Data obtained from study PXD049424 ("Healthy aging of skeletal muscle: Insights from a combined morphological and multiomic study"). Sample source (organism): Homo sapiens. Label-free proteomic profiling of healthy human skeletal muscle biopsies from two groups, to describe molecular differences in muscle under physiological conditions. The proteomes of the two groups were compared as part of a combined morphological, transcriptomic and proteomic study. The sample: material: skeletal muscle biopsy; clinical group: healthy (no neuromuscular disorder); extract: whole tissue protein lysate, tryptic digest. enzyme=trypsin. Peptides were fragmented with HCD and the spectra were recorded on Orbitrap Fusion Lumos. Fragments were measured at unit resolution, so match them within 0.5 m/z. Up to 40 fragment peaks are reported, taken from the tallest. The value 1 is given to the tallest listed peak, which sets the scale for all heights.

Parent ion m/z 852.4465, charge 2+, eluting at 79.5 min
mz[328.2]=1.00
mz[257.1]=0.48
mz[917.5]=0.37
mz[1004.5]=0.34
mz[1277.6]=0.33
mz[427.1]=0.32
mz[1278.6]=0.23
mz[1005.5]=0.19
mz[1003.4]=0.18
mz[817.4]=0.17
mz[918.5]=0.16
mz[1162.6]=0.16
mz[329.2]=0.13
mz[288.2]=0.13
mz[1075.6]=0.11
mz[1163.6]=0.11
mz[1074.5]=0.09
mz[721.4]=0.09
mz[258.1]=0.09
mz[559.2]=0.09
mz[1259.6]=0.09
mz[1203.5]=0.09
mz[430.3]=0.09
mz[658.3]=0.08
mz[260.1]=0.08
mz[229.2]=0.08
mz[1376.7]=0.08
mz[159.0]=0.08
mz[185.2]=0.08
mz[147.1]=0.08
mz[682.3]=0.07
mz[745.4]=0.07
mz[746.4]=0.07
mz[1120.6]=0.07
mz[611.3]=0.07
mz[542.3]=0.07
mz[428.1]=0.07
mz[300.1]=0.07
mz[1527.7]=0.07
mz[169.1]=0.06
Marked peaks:
- 328.2: b3
- 257.1: b2
- 917.5: y8
- 1004.5: y9
- 1277.6: y12
- 427.1: b4
- 1278.6: y12 iso1
- 1005.5: y9 iso1
- 918.5: y8 iso1
- 1162.6: y11
- 1075.6: y10
- 1163.6: y11 iso1
- 721.4: y6
- 1259.6: y12-H2O
- 430.3: y4
- 260.1: y2
- 229.2: a2
- 1376.7: y13
- 147.1: y1
- 682.3: b7-H2O
- 611.3: b6-H2O
- 542.3: b5
- 428.1: b4 iso1
- 300.1: a3
Call: (fo)-DLAVDSASPVYQAVIK (85%)
Elemental formula: C76H122N18O26
Calculated monoisotopic mass: 1702.8778 Da
Mass error: +0.4 ppm
Share of listed intensity explained: 75%
Source protein: LIM domain-binding protein 3 (LDB3, O75112)
Position in protein: 236-251
Observed mass: 1702.878 Da